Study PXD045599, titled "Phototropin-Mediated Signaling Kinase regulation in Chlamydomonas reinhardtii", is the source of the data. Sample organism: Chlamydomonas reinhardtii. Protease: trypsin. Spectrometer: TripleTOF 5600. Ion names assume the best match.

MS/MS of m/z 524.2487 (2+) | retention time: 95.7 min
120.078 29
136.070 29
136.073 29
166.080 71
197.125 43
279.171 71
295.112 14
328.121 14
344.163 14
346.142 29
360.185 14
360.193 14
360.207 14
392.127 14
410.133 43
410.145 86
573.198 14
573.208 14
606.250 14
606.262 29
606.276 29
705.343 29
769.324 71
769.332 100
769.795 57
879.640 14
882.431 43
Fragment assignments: y2 +LF 279.171 | b2 +M[Oxidation]F 295.112 | b3 +D 410.133 | b5 +PV 606.262 | b6 +Y 769.324 | y7-H2O 882.431 | b3-CH4SO 346.142 | b3-H2O 392.127 | int PVY 360.193 | immonium F 120.078 | immonium Y 136.073
Sequences that fit:
1) M[Oxidation]FDPVYLF	98%
Modifications: oxidation on M1
Precursor error: +4.3 ppm
Neutral mass: 1046.483 Da
Peptide ends: one end was not made by the enzyme
Order not fixed by the main ion series: M1-F2, P4-V5, L7-F8